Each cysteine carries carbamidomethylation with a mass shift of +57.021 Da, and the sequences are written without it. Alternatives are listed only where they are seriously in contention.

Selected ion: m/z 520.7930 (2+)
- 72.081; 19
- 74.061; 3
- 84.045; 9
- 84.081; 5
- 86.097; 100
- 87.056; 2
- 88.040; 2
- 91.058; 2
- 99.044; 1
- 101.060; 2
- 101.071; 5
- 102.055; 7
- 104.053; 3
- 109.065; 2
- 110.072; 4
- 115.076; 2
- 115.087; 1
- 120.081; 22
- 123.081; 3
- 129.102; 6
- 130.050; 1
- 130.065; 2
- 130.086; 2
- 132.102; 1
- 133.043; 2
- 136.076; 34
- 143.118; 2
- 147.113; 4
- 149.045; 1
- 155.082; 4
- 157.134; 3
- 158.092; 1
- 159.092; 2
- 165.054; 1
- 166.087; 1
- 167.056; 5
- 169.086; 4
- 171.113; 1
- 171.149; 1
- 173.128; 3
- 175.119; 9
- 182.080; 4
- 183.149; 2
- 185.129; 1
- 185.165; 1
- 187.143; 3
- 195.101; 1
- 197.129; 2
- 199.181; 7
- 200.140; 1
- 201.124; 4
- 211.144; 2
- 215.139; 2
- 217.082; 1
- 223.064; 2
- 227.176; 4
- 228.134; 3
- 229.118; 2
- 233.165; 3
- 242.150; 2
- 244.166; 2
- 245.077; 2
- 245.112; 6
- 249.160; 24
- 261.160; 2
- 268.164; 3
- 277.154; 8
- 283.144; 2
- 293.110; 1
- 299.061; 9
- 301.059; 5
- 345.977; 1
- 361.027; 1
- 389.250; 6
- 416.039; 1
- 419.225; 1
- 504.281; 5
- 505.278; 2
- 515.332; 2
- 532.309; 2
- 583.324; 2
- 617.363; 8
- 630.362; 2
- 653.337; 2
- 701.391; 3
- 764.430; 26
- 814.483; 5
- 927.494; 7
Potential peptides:
  IYFLDTLR (very strong, 99%)
Molecular formula: C50H77N11O13; Calculated monoisotopic mass: 1039.5702 Da; Explained intensity: 58%; Cleavages seen: 6 of 7; Protein match: WD40 repeat protein (GL50803_0016264, A8BS78); Protein positions: 709-716; Taxon: Giardia intestinalis; Neutral mass: 1039.571 Da; Residues the ladder does not order: T6-L7
Identified fragments: {"imm T": 74.061, "imm L/I": 86.097, "imm D": 88.040, "imm F": 120.081, "imm Y": 136.076, "y1-NH3": 158.092, "y1": 175.119, "int TL-CO": 187.143, "int TL-H2O": 197.129, "int LD-CO": 201.124, "int TL": 215.139, "int DT": 217.082, "int LD": 229.118, "int FL-CO": 233.165, "a2": 249.160, "int FL": 261.160, "b2": 277.154, "y3": 389.250, "y4": 504.281, "y5": 617.363, "y6": 764.430, "y7": 927.494}

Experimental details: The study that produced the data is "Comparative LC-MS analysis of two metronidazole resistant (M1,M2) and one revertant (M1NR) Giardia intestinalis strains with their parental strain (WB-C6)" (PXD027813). Source organism: Giardia lamblia ATCC 50803. Experimental condition: material: trophozoite cells; medium: TYI-S-33; strain: WB-C6; genotype: parental, metronidazole sensitive. Proteolysis: trypsin. Fragmentation: HCD; instrument: Q Exactive Plus.